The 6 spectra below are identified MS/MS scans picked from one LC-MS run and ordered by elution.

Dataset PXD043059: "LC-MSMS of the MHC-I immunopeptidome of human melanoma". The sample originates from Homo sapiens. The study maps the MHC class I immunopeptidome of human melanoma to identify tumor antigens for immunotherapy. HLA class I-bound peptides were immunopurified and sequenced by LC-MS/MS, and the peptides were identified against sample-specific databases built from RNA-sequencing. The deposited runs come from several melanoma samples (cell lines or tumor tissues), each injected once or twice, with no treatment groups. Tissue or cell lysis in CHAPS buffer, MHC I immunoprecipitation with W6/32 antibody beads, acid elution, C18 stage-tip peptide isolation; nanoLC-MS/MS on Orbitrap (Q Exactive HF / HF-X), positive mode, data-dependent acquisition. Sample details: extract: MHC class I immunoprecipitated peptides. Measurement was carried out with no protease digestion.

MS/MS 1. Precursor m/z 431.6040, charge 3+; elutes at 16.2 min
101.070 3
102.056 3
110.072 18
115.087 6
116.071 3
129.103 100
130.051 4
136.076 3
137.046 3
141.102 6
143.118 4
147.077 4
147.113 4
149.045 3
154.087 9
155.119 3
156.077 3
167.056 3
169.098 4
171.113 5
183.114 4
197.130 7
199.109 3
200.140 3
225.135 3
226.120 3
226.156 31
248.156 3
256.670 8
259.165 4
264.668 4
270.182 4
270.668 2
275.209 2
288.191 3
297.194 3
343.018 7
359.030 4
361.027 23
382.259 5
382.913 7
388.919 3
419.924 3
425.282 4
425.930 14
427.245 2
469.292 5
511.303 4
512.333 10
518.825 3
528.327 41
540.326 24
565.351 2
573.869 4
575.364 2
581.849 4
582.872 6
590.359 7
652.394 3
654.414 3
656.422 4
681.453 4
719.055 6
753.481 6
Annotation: 147.077 y1 | 528.327 y4 | 264.668 y4(2+) | 656.422 y5 | 753.481 y6 | 590.359 y10(2+) | 469.292 b4 | 540.326 b5 | 270.668 b5(2+) | 573.869 b10(2+) | 130.051 y1-NH3 | 511.303 y4-NH3 | 581.849 y10-NH3(2+) | 565.351 b10-NH3(2+) | 512.333 a5 | 425.930 prec-NH3(3+) | 297.194 int APK | 382.259 int KPR | 427.245 int ARQA
Candidate: LARQAPKPRKQ
Estimated confidence: 99%
Mods: none
Chemical formula: C56H101N21O14
Precursor error: +5.0 ppm
Species: Homo sapiens

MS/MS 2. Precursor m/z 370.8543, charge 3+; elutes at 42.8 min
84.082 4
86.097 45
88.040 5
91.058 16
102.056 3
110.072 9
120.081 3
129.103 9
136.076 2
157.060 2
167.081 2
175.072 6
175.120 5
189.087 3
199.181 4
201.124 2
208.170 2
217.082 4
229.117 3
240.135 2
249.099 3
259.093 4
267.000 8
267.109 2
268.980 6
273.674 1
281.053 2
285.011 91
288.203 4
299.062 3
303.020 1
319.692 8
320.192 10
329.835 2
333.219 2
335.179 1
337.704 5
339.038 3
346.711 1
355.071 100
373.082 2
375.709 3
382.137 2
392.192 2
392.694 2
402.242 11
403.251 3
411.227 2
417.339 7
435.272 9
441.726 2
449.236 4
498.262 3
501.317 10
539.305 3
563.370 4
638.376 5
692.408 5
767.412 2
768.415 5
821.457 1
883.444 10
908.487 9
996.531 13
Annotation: 175.120 y1 | 288.203 y2 | 435.272 y3 | 563.370 y4 | 692.408 y5 | 346.711 y5(2+) | 821.457 y6 | 411.227 y6(2+) | 908.487 y7 | 498.262 y8(2+) | 273.674 y4-NH3(2+) | 337.704 y5-H2O(2+) | 88.040 a1 | 175.072 a2 | 84.082 Imm-K-NH3 | 86.097 Imm-L/I | 102.056 Imm-E | 120.081 Imm-F
Candidate: DSSEEKFLR
Estimated confidence: 99%
Mods: none
Chemical formula: C47H75N13O18
Precursor error: +5.2 ppm
Species: Homo sapiens

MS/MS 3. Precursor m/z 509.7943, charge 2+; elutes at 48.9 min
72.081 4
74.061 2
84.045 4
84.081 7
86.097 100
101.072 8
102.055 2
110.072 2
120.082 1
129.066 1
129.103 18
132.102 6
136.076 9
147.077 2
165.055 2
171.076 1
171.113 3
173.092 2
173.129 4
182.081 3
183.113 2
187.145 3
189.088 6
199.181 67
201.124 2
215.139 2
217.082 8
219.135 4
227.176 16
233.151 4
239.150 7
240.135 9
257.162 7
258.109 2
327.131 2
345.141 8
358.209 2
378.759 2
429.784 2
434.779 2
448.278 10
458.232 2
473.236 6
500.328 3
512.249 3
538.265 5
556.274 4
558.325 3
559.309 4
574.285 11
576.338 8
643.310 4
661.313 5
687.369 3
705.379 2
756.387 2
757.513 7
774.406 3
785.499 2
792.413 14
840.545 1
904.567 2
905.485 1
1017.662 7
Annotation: 132.102 y1 | 219.135 y2 | 448.278 y4 | 576.338 y5 | 705.379 y6 | 792.413 y7 | 227.176 b2 | 201.124 y2-H2O | 558.325 y5-H2O | 559.309 y5-NH3 | 687.369 y6-H2O | 774.406 y7-H2O | 199.181 a2 | 171.076 int TS-H2O | 189.088 int TS | 217.082 int SE | 257.162 int QK | 258.109 int EQ | 327.131 int SEQ-H2O | 345.141 int SEQ | 358.209 int QKT | 473.236 int SEQK | 74.061 Imm-T | 84.045 Imm-E-H2O | 84.081 Imm-K-NH3 | 86.097 Imm-L/I | 101.072 Imm-Q | 102.055 Imm-E
Candidate: LLSEQKTSL
Estimated confidence: 99%
Mods: none
Chemical formula: C44H79N11O16
Precursor error: +3.4 ppm
Species: Homo sapiens

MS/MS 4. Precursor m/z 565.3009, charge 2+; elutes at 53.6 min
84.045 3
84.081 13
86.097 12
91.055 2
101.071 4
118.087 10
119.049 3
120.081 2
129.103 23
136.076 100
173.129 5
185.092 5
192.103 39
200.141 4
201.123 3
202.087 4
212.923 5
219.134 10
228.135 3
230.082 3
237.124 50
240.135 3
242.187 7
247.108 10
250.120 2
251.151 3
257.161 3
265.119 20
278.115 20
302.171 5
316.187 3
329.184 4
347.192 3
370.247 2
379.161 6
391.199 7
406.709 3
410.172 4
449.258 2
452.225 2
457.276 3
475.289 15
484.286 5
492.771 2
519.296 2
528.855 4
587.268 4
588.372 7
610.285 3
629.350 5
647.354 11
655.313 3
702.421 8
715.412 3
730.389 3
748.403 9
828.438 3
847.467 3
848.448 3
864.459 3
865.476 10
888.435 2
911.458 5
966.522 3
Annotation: 118.087 y1 | 219.134 y2 | 347.192 y3 | 475.289 y4 | 588.372 y5 | 702.421 y6 | 865.476 y7 | 966.522 y8 | 265.119 b2 | 655.313 b5 | 911.458 b7 | 201.123 y2-H2O | 329.184 y3-H2O | 457.276 y4-H2O | 847.467 y7-H2O | 848.448 y7-NH3 | 247.108 b2-H2O | 410.172 b3-H2O | 237.124 a2 | 200.141 int NI-CO | 228.135 int NI | 242.187 int IK | 250.120 int YN-CO | 257.161 int KQ | 278.115 int YN | 370.247 int IKQ | 379.161 int TYN | 391.199 int YNI | 484.286 int NIKQ | 519.296 int YNIK | 84.045 Imm-Q-NH3 | 84.081 Imm-K-NH3 | 86.097 Imm-L/I | 101.071 Imm-Q | 136.076 Imm-Y
Candidate: YTYNIKQTV
Estimated confidence: 99%
Mods: none
Chemical formula: C52H80N12O16
Precursor error: +5.1 ppm
Species: Homo sapiens

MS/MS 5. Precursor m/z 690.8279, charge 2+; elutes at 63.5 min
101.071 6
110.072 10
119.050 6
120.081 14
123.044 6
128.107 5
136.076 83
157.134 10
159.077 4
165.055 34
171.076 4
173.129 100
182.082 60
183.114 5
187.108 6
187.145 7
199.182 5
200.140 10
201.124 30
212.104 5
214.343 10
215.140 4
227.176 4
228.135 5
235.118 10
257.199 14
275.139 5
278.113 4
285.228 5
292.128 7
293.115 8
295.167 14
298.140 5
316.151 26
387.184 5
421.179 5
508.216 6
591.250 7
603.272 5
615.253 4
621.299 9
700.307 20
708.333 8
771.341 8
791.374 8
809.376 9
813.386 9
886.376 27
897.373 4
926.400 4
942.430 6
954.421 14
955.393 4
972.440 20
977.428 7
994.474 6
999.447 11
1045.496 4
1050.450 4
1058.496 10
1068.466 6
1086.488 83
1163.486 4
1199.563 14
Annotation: 182.082 y1 | 295.167 y2 | 994.474 y8 | 201.124 b2 | 316.151 b3 | 387.184 b4 | 621.299 b6 | 708.333 b7 | 809.376 b8 | 972.440 b9 | 1086.488 b10 | 1199.563 b11 | 977.428 y8-NH3 | 1163.486 y10-NH3 | 183.114 b2-H2O | 298.140 b3-H2O | 791.374 b8-H2O | 954.421 b9-H2O | 1068.466 b10-H2O | 173.129 a2 | 1058.496 a10 | 200.140 int NL-CO | 228.135 int NL | 235.118 int PH | 278.113 int YN | 700.307 int PHSTYN | 110.072 Imm-H | 136.076 Imm-Y
Candidate: SLDAPHSTYNLY
Estimated confidence: 99%
Mods: none
Chemical formula: C62H89N15O21
Precursor error: +4.0 ppm
Species: Homo sapiens

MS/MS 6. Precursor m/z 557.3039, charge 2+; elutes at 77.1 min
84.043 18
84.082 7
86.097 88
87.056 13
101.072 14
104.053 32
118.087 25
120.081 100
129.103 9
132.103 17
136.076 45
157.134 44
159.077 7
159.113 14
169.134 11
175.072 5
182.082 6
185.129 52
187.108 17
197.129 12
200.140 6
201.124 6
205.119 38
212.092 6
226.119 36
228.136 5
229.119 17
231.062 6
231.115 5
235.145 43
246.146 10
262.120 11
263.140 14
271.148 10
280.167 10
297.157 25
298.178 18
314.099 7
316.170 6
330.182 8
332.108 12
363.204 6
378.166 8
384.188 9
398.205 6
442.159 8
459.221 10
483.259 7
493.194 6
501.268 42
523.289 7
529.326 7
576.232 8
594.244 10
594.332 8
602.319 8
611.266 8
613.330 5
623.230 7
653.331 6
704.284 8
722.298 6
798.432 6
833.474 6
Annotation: 118.087 y1 | 205.119 y2 | 501.268 y5 | 602.319 y6 | 798.432 y8 | 185.129 b2 | 316.170 b3 | 187.108 y2-H2O | 483.259 y5-H2O | 157.134 a2 | 280.167 int PVT-H2O | 297.157 int PQA | 298.178 int PVT | 384.188 int PQAS | 398.205 int TPQA | 523.289 int PVTPQ | 84.043 Imm-Q-NH3 | 86.097 Imm-L/I | 101.072 Imm-Q | 104.053 Imm-M
Candidate: ALMPVTPQASV
Estimated confidence: 99%
Mods: none
Chemical formula: C49H84N12O15S
Precursor error: +2.9 ppm
Species: Homo sapiens